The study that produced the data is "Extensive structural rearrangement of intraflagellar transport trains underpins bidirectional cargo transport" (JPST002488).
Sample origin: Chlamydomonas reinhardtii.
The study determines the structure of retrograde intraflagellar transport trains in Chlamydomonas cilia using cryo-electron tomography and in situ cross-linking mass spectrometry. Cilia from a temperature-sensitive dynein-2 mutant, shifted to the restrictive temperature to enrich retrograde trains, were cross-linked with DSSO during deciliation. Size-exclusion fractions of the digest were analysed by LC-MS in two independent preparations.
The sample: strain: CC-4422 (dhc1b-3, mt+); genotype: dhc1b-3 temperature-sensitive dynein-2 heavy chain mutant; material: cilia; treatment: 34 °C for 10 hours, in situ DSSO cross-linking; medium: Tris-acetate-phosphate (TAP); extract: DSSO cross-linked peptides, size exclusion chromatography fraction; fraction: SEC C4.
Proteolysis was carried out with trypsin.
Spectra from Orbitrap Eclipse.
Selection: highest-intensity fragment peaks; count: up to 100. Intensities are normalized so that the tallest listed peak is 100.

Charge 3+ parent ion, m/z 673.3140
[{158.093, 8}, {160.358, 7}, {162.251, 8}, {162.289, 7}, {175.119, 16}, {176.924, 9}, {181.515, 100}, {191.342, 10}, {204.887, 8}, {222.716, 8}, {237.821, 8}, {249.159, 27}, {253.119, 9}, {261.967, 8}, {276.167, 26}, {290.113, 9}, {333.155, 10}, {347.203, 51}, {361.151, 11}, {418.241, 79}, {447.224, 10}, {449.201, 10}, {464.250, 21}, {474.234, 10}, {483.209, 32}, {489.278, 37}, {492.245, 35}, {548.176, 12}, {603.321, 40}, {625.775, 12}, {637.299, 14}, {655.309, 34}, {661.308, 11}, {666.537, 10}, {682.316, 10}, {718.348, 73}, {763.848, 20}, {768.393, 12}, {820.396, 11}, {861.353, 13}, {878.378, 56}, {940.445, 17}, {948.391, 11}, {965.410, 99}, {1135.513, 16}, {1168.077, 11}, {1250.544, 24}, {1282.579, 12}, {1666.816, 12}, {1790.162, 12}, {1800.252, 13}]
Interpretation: YGSALYLDGLSC[Carbamidomethyl]DNAAATR
Posterior probability: 99%
Other candidates: none
Error: -0.5 ppm | Matched intensity: 73% | Bonds covered: 15 of 18 | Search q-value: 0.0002 | Precursor neutral mass: 2016.920 Da | Order not shown by the fragments: Y1-A4
Interpreted peaks: 175.119 [y1], 276.167 [y2], 347.203 [y3], 418.241 [y4], 489.278 [y5], 603.321 [y6], 718.348 [y7], 878.378 [y8], 965.410 [y9], 483.209 [y9^2], 1135.513 [y11], 1250.544 [y12], 625.775 [y12^2], 682.316 [y13^2], 763.848 [y14^2], 820.396 [y15^2], 492.245 [b5], 655.309 [b6], 768.393 [b7], 940.445 [b9], 158.093 [y1-NH3], 861.353 [y8-NH3], 948.391 [y9-NH3], 290.113 [b3-H2O], 361.151 [b4-H2O], 474.234 [b5-H2O], 637.299 [b6-H2O], 1282.579 [b12-H2O], 464.250 [a5], 449.201 [internal YLDG]